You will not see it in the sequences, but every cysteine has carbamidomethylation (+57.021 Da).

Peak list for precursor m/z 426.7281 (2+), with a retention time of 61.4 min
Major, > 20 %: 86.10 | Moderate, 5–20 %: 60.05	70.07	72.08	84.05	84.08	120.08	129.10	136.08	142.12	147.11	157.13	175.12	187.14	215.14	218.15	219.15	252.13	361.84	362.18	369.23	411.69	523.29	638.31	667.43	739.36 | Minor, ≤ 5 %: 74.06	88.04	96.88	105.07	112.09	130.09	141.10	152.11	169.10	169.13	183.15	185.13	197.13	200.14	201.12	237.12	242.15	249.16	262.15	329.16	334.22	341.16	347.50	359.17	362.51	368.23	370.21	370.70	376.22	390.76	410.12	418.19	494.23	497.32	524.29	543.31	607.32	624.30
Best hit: LTDFGTAK - 0.99
Mods: none | Monoisotopic mass: 851.4389 Da | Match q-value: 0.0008 | Neutral mass: 851.442 Da | Stretches of unproven order: G5-T6
Peak identities:
147.11 → y1
218.15 → y2
376.22 → y4
523.29 → y5
638.31 → y6
739.36 → y7
215.14 → b2
129.10 → y1-H2O
130.09 → y1-NH3
200.14 → y2-H2O
201.12 → y2-NH3
197.13 → b2-H2O
187.14 → a2
74.06 → Imm-T
84.08 → Imm-K-NH3
86.10 → Imm-L/I
88.04 → Imm-D
120.08 → Imm-F

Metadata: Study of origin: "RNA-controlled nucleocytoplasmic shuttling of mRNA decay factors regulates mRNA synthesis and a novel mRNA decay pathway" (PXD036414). The sample derives from Saccharomyces cerevisiae. FLAG-tagged Xrn1 interactome affinity purified from yeast, separated by SDS-PAGE, in-gel trypsin digestion, LC-MS/MS on Q Exactive. Experimental condition: treatment: anti-FLAG pull-down (bait Xrn1-FLAG); extract: SDS-PAGE in-gel tryptic digest. Digest: trypsin. The instrument in this experiment was Q Exactive; ions were fragmented by HCD.